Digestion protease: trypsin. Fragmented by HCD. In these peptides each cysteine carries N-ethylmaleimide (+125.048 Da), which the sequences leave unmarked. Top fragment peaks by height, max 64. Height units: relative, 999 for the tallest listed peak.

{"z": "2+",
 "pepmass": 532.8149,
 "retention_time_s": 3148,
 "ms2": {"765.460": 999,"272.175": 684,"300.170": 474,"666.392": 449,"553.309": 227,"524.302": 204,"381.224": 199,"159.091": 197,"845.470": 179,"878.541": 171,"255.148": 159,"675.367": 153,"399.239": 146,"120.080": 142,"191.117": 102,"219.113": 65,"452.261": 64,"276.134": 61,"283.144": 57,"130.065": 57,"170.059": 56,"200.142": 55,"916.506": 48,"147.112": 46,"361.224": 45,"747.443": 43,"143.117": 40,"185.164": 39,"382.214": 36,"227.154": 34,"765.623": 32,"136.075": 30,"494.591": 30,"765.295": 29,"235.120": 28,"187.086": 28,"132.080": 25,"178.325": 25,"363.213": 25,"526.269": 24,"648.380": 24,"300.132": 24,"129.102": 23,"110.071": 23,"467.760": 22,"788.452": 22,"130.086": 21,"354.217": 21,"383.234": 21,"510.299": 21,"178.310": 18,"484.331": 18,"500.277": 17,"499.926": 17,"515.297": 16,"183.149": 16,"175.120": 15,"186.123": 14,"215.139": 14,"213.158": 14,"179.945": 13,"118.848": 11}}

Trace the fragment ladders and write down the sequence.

The precursor, m/z 532.8149 with charge state 2+, has neutral mass 1063.615 Da.

y series (read from the C-terminus; start 19.018, water plus a proton):
y1 147.112: +128.094 = K
y3 381.224: +234.112 = possibly A + Y, or F + S, or H + P (order not shown)
y4 452.261: +71.037 = A
y5 553.309: +101.048 = T
y6 666.392: +113.083 = L/I
y7 765.460: +99.068 = V
y8 878.541: +113.081 = L/I
The gap from the last y ion to the whole peptide (MH+) is 186.08, which corresponds to W

Beginning at a proton (1.007), read the b ions from the N-terminus:
b2 300.170: +299.163 = possibly L/I + W (order not shown)
b3 399.239: +99.069 = V

These singly charged ions give only part of the sequence: WLVLTA<gap 234.112>K. Any L could be I.

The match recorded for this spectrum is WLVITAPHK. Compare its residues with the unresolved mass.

PH accounts for the 234.112 gap (calc. 234.112).
Peptide mass: 1063.618 Da (calculated).

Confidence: very high
Fragment ions: [(110.071, "Imm-H"), (129.102, "y1-18"), (130.086, "y1-17"), (147.112, "y1"), (159.091, "Imm-W"), (185.164, "LV-28 internal"), (213.158, "LV internal"), (215.139, "IT internal"), (235.120, "PH internal"), (272.175, "a2"), (300.170, "b2"), (363.213, "y3-18"), (381.224, "y3"), (383.234, "y7^2"), (399.239, "b3"), (452.261, "y4"), (524.302, "prec-17^2"), (553.309, "y5"), (648.380, "y6-18"), (666.392, "y6"), (747.443, "y7-18"), (765.460, "y7"), (878.541, "y8")]
Another precursor seems to contribute: FAGISLEQAK [z=2] - b2 219.113, b3 276.134, y6 675.367, y7 788.452, y8 845.470, y9 916.506